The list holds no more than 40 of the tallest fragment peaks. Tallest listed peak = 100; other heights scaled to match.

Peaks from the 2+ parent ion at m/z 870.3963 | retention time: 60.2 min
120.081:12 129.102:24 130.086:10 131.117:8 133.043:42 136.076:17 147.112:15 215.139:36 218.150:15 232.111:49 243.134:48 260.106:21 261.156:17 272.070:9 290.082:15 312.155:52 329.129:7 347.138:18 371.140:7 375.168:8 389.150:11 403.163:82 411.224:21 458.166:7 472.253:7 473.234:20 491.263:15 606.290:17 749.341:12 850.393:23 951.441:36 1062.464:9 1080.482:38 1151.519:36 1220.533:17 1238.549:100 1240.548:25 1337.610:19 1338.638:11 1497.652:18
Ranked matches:
1. IEC[Carbamidomethyl]VSAETTE[Methyl]DC[Carbamidomethyl]IAK (90%)
Mods: carbamidomethylation on C3, methylation on E10 and carbamidomethylation on C12 | Monoisotopic mass: 1738.7754 Da | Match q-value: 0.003 | Stretches of unproven order: I1-E2, C12-I13
Annotation:
120.081 12 ?
129.102 24 y1-H2O+
130.086 10 y1-NH3+
131.117 8 ?
133.043 42 C(cam) immonium
136.076 17 ?
147.112 15 y1+
215.139 36 a2+
218.150 15 y2+
232.111 49 internal C[Carbamidomethyl]V-CO
243.134 48 b2+
260.106 21 internal C[Carbamidomethyl]V
261.156 17 ?
272.070 9 internal EC[Carbamidomethyl]-H2O
290.082 15 internal EC[Carbamidomethyl]
312.155 52 ?
329.129 7 internal C[Carbamidomethyl]VS-H2O
347.138 18 internal C[Carbamidomethyl]VS
371.140 7 ?
375.168 8 a3+
389.150 11 internal EC[Carbamidomethyl]V
403.163 82 b3+
411.224 21 ?
458.166 7 ?
472.253 7 ?
473.234 20 ?
491.263 15 y4+
606.290 17 y5+
749.341 12 y6+
850.393 23 y7+
951.441 36 y8+
1062.464 9 y9-H2O+
1080.482 38 y9+
1151.519 36 y10+
1220.533 17 y11-H2O+
1238.549 100 y11+
1240.548 25 ?
1337.610 19 y12+
1338.638 11 ?
1497.652 18 y13+

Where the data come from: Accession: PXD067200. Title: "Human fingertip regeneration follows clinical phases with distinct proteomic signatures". Sample: Homo sapiens. The digestion used trypsin. Spectra were acquired on Q Exactive HF.